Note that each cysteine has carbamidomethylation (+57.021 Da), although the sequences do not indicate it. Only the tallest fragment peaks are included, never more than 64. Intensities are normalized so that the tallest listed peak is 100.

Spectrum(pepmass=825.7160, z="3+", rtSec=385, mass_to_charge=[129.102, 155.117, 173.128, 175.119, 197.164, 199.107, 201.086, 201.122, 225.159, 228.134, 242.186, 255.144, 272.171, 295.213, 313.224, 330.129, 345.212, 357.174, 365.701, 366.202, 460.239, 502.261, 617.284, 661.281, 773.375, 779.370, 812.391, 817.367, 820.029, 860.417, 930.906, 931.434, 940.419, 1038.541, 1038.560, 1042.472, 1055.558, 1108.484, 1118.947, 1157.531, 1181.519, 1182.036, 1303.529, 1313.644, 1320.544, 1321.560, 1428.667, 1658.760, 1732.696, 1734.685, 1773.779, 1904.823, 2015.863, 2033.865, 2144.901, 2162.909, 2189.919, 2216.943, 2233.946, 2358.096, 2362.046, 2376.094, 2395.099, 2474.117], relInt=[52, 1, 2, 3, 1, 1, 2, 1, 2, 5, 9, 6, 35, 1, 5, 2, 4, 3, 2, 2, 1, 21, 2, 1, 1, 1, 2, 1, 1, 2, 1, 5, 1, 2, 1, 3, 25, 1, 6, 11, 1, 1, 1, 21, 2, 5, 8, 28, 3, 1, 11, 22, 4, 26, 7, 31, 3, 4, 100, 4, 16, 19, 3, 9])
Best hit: LKAEEMDTEDRPEASGVDTEPR
Probability correct: 0.99
Modified residues: none
Molecular formula: C100H163N29O42S
Theoretical neutral mass: 2474.1231 Da
Cleavages seen: 17 of 21
Stretches of unproven order: T8-E9, P12-E13, G16-V17, T19-E20
Explained peaks:
- 175.119: y1
- 272.171: y2
- 502.261: y4
- 617.284: y5
- 773.375: y7
- 860.417: y8
- 931.434: y9
- 1157.531: y11
- 1313.644: y12
- 1428.667: y13
- 1658.760: y15
- 1773.779: y16
- 1904.823: y17
- 2033.865: y18
- 2162.909: y19
- 2233.946: y20
- 2362.046: y21
- 1181.519: y21(2+)
- 242.186: b2
- 313.224: b3
- 817.367: b7
- 255.144: y2-NH3
- 1042.472: y10-H2O
- 2015.863: y18-H2O
- 2144.901: y19-H2O
- 2216.943: y20-NH3
- 1108.484: y20-H2O(2+)
- 225.159: b2-NH3
- 295.213: b3-H2O
- 820.029: precursor-NH3(3+)
- 201.086: AE internal
- 330.129: AEE internal

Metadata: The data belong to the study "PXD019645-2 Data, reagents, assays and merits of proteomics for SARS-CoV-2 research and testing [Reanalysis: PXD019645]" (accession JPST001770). Digestion was done with trypsin. Acquisition was done on Orbitrap Fusion Lumos.